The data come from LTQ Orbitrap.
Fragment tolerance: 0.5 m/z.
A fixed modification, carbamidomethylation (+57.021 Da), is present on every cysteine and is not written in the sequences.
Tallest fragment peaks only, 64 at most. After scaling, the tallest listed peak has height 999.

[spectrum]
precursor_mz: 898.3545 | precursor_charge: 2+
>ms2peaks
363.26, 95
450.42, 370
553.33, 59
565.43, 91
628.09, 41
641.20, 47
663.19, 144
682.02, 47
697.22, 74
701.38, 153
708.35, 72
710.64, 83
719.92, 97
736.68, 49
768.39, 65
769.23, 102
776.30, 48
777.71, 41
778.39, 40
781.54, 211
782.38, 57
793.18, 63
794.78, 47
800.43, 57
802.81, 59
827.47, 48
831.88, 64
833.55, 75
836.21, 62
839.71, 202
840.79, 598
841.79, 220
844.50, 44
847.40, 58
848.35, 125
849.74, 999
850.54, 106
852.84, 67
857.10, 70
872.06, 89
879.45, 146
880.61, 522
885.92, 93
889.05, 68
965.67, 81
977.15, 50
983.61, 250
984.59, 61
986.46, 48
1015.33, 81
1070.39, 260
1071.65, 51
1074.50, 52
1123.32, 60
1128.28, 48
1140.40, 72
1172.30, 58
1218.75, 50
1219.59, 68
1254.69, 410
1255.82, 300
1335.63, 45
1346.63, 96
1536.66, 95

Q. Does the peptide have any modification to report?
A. Yes. Mods: phosphorylation on S4.

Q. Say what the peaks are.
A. y3 = 363.26 | y4 = 450.42 | y5 = 565.43 | y12++ = 628.09 | b6-H2O = 708.35 | y14++ = 768.39 | y7 = 781.54 | y7 isotope = 782.38 | y15-H3PO4++ = 793.18 | precursor-H3PO4++ = 849.74 | y8-NH3 = 879.45 | y9 = 983.61 | y9 isotope = 984.59 | y10 = 1070.39 | a10 = 1074.50 | y12 = 1254.69 | y12 isotope = 1255.82 | b13-H3PO4 = 1335.63 | b12 = 1346.63

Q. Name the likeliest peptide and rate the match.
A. IFNS(ph)PSSSDSEDSSTR
Certainty: 98%

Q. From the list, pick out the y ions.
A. y3, y4, y5, y7, y9, y10, y12 and y14.

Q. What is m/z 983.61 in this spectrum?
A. Identity of m/z 983.61: y9 - the last 9 residues (SDSEDSSTR), charge 1+.

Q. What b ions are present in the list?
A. b12.

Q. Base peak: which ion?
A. m/z 849.74, ion precursor-H3PO4++, the whole peptide after loss of phosphoric acid.